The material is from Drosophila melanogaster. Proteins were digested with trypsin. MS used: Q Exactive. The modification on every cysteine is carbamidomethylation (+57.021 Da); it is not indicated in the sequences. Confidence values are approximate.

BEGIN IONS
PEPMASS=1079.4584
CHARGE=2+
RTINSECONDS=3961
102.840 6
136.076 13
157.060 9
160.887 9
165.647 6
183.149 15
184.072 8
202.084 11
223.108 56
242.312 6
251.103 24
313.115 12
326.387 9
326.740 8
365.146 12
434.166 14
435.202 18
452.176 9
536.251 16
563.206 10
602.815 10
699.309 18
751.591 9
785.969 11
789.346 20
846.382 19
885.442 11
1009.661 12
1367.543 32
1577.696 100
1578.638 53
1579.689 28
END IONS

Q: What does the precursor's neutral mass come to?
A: First m/z − 1.00728, then × 2: 2156.902 Da.

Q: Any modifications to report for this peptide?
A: No, none.

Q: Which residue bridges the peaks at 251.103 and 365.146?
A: Gap: 114.043 | Match: asparagine (N) | Residue mass: 114.043

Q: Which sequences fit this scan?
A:
1. SYNSEPINDYEFYTGCAK (99%)

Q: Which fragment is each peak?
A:
1577.696 y13
223.108 a2
1367.543 y11
251.103 b2
789.346 y13^2
846.382 y7
435.202 y4
699.309 y6
536.251 y5
434.166 b4-H2O
136.076 imm Y
365.146 b3
202.084 NS internal
563.206 b5-H2O
452.176 b4
184.072 NS-H2O internal

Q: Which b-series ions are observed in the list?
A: b2, b3 and b4.